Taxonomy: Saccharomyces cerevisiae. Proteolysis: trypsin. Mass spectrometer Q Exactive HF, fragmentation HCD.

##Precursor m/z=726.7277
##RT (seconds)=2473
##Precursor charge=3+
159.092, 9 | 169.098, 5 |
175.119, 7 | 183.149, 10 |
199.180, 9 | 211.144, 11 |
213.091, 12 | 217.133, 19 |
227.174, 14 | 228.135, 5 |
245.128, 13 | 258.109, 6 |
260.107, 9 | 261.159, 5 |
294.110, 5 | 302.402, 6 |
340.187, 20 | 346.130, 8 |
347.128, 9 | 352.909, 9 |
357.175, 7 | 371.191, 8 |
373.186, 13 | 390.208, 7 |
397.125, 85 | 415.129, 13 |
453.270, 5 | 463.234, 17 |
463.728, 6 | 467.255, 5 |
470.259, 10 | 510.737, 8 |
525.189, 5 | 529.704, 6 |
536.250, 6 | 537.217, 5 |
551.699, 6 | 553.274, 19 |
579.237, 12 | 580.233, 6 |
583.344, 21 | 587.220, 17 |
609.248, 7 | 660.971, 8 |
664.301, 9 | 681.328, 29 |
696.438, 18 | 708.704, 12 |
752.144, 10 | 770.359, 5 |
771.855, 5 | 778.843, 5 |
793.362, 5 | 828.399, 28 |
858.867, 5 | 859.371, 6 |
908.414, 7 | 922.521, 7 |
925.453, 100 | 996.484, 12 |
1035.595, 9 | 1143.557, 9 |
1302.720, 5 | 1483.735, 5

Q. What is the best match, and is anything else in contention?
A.
1) LLVQEIPLEFAPFQYTNR, 99%

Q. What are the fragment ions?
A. 169.098: AP internal; 175.119: y1; 183.149: IP-CO internal; 199.180: a2; 211.144: IP internal; 217.133: PF-CO internal; 227.174: b2; 228.135: VQ internal; 245.128: PF internal; 258.109: QE internal; 340.187: EIP internal; 357.175: VQE internal; 371.191: QEI internal; 373.186: y3-NH3; 390.208: y3; 453.270: EIPL internal; 463.234: y7(2+); 470.259: LVQE internal; 536.250: y4-NH3; 553.274: y4; 583.344: b5; 664.301: y5-NH3; 681.328: y5; 696.438: b6; 828.399: y6; 908.414: y7-NH3; 925.453: y7; 996.484: y8; 1035.595: b9; 1143.557: y9

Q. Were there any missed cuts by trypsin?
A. No missed sites.

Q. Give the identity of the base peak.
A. The peak at m/z 925.453 belongs to y7, i.e. the last 7 residues (PFQYTNR), charge 1+.

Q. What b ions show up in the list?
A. b2, b5, b6 and b9.

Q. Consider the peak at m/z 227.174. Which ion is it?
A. m/z 227.174 is assigned as b2, that is, the first 2 residues (LL), charge 1+.